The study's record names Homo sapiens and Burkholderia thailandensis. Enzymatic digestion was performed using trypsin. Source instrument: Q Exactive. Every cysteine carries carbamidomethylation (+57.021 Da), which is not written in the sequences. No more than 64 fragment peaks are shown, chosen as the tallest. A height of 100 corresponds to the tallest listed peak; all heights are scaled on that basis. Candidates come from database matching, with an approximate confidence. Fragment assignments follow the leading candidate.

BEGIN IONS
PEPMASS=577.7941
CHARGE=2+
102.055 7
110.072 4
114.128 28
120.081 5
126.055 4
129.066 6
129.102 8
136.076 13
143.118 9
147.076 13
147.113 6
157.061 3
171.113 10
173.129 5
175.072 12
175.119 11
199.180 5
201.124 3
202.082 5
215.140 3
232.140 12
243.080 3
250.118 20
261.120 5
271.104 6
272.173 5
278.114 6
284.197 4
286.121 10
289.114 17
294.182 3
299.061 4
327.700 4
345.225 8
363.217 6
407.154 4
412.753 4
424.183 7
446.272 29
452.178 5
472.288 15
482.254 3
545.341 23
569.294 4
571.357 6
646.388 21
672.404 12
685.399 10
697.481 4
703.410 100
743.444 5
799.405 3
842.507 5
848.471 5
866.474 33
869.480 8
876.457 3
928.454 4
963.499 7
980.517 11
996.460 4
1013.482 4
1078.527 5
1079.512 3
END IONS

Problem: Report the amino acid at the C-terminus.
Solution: R, that is, arginine.

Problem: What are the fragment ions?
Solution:
m/z 175.12: y1 +R
m/z 232.14: y2 +G
m/z 345.23: y3 +L
m/z 446.27: y4 +T
m/z 545.34: y5 +V
m/z 646.39: y6 +T
m/z 703.41: y7 +G
m/z 866.47: y8 +Y
m/z 980.52: y9 +N
m/z 175.07: b2 +SS
m/z 289.11: b3 +N
m/z 452.18: b4 +Y
m/z 685.40: y7-H2O
m/z 848.47: y8-H2O
m/z 963.50: y9-NH3
m/z 157.06: b2-H2O
m/z 271.10: b3-H2O
m/z 147.08: a2
m/z 261.12: a3
m/z 424.18: a4
m/z 143.12: internal-LG-CO
m/z 171.11: internal-LG
m/z 173.13: internal-TV-CO
m/z 201.12: internal-TV
m/z 202.08: internal-SN
m/z 215.14: internal-TL
m/z 250.12: internal-NY-CO
m/z 278.11: internal-NY
m/z 136.08: Imm-Y

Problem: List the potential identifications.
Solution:
#1 SSNYGTVTLGR | 99%

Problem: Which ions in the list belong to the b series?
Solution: b2, b3 and b4.

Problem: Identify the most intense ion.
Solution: m/z 703.410 = y7; the last 7 residues (GTVTLGR), charge 1+.